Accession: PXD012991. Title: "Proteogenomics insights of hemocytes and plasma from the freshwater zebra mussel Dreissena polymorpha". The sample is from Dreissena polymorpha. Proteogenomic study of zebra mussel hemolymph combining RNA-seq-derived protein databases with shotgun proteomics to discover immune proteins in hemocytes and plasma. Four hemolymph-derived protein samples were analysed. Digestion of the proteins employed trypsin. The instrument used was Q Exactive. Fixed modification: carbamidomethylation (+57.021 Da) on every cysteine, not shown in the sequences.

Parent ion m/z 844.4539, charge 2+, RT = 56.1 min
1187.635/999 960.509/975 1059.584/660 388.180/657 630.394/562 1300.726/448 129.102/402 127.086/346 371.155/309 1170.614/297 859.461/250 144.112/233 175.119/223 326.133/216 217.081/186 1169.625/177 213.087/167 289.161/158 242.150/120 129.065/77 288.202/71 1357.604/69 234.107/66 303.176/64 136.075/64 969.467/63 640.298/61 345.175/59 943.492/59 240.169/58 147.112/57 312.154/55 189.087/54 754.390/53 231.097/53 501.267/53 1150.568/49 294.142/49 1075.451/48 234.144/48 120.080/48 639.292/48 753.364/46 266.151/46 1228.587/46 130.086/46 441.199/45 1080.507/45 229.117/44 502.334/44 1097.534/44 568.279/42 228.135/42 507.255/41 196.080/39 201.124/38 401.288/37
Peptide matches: {"SEK[Carbamyl]IQVTNDGATILR": "fairly confident, 90%"}
Formula: C70H122N22O26
Calculated monoisotopic mass: 1686.8901 Da
Matched intensity: 68%
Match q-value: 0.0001
From protein: CCT-beta (DPMN_052626, A0A9D4CLM0)
Position in protein: 56-70
Residues whose order the peaks leave open: S1-E2, G10-A11
Annotation: 129.065 (internal-GA), 175.119 (y1), 189.087 (a2), 201.124 (internal-VT), 217.081 (b2), 228.135 (internal-QV), 242.150 (internal-IQ), 288.202 (y2), 371.155 (b3-NH3), 388.180 (b3), 401.288 (y3), 501.267 (b4), 502.334 (y4), 630.394 (y6), 859.461 (y8), 943.492 (b8), 960.509 (y9), 1059.584 (y10), 1097.534 (b10-H2O), 1169.625 (y11-H2O), 1170.614 (y11-NH3), 1187.635 (y11), 1300.726 (y12)